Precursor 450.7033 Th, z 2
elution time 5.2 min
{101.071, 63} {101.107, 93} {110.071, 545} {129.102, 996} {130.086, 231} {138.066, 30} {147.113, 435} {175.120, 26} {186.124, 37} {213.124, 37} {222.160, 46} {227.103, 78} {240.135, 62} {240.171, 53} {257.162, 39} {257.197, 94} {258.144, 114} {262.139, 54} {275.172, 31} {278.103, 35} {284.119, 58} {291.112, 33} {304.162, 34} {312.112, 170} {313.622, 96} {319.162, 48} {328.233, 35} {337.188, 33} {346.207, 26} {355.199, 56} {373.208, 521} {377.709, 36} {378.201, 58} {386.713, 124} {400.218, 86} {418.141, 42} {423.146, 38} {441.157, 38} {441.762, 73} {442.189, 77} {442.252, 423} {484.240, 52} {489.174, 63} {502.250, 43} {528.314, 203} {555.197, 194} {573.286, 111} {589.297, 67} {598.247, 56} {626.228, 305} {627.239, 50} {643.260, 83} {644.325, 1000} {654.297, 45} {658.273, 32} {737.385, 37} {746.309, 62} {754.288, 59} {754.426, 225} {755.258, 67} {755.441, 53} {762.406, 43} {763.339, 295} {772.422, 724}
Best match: HC[+71.0371]ENAQK
P(correct): 90%
Other candidates: nothing close
Modifications: propionamide on C2; Chemical formula: C35H57N13O13S; Bond coverage: 6 of 6; From protein: O-acetylhomoserine/O-acetylserine sulfhydrylase (Amuc_0790, B2UQ89); Order taken from the database: none
Fragment matches: 147.113 y1 +K | 275.172 y2 +Q | 346.207 y3 +A | 589.297 y5 +EN | 763.339 y6 +C[+71.0371] | 312.112 b2 +HC[+71.0371] | 441.157 b3 +E | 555.197 b4 +N | 278.103 b4++ | 626.228 b5 +A | 313.622 b5++ | 754.288 b6 +Q | 129.102 y1-H2O | 130.086 y1-NH3 | 257.162 y2-H2O | 258.144 y2-NH3 | 746.309 y6-NH3 | 423.146 b3-H2O | 284.119 a2 | 442.189 precursor-NH3++ | 418.141 C[+71.0371]EN internal | 489.174 C[+71.0371]ENA internal | 101.071 imm(Q) | 101.107 imm(K) | 110.071 imm(H)

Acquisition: Sample: Akkermansia muciniphila ATCC BAA-835. Enzyme used for proteolysis: trypsin. Instrument used: Orbitrap Exploris 480. Fragmentation used: HCD.